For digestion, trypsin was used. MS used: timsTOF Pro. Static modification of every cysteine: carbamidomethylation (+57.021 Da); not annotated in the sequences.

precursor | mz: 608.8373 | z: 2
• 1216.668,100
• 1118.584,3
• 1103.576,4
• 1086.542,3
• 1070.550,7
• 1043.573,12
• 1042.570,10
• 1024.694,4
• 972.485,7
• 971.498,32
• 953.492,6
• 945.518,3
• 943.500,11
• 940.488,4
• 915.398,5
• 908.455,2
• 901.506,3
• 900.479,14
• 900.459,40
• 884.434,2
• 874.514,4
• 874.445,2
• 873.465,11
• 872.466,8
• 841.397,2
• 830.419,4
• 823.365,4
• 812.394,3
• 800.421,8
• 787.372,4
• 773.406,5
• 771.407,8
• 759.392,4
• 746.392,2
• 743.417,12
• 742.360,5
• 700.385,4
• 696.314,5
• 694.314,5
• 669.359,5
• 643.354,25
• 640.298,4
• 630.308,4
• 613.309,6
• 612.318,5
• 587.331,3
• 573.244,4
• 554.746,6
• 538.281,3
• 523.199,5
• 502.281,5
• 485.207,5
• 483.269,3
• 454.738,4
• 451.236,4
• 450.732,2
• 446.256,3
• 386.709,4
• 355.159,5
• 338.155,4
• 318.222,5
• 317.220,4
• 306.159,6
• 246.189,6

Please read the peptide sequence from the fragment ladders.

Neutral mass 1215.660 Da (precursor m/z 608.8373, 2+).

y series from the C-terminal end, starting value H2O + H+ (19.018):
y? 317.220: +298.202 = residues not identified by this step
y? 446.256: +129.036 = E
y? 800.421: +354.165 = residues not identified by this step
y? 1103.576: +303.155 = a gap (could be F + R, or M(+15.99) + R, in either order)
Spacing between the final y ion and MH+: 113.09 = L/I

b series read N-terminus first; origin at a proton (1.007):
b? 643.354: +642.347 = residues not identified by this step
b? 771.407: +128.053 = Q
b? 900.459: +129.052 = E
b? 971.498: +71.039 = A
b? 1070.550: +99.052 = V
End of the b ladder to MH+ - H2O: 128.11 = K

Across the two ladders, b 643.354 to the complement of y 800.421: 226.10 = a gap (could be E + P, in either order)

Partial sequence: L{303.155}{226.10}QEAVK. Leu and Ile weigh the same, so both are written L.

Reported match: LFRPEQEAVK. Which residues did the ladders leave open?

Gap 303.155 -> FR (303.170)
Gap 226.10 -> PE (226.095)
Its calculated mass is 1215.661 Da, and the precursor gives 1215.660.

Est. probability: 99%
Peak labels: 317.22 y3 | 355.16 int(PEQ) | 446.26 y4 | 450.73 b7++ | 643.35 b5 | 743.42 a6 | 771.41 b6 | 800.42 y7 | 872.47 a7 | 900.46 b7 | 943.50 a8 | 953.49 b8-H2O | 971.50 b8 | 1042.57 a9 | 1043.57 a9 M+1 | 1070.55 b9 | 1086.54 y9-NH3 | 1103.58 y9 | 1216.67 precursor